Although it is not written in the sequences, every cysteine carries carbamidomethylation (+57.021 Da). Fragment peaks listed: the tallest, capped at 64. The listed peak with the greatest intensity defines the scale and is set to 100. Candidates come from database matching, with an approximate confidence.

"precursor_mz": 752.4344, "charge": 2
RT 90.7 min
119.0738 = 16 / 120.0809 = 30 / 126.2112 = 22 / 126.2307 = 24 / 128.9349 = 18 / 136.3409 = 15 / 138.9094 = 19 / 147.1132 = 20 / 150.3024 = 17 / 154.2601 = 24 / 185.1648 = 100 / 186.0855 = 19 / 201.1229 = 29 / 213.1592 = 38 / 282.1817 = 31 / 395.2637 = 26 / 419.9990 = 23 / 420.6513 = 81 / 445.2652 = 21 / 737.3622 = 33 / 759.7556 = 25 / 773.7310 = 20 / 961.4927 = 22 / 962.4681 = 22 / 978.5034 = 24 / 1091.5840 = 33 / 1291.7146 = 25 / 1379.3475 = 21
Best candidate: VLSLIQIWADAFK
Estimated probability: 90%
Other contenders: none close
Formula: C73H114N16O18 | Monoisotopic mass: 1502.8497 Da | Precursor mass error: +3.0 ppm | Explained intensity: 51% | Cleavages seen: 5 of 12 | Taxon: Drosophila melanogaster | Precursor neutral mass: 1502.854 Da
Explained peaks: 120.0809 = imm. F | 147.1132 = y(1) | 185.1648 = a(2) | 201.1229 = internal LS | 213.1592 = b(2) | 282.1817 = b(3)-H2O | 395.2637 = b(4)-H2O | 737.3622 = y(6) | 961.4927 = y(8)-NH3 | 978.5034 = y(8) | 1091.5840 = y(9) | 1291.7146 = y(11)

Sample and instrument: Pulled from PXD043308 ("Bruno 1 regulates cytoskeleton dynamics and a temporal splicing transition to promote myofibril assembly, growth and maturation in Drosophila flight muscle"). This sample is of Drosophila melanogaster origin. Recorded for this sample: material: flight muscle. The digest was prepared with trypsin. Setup: Q Exactive HF, HCD.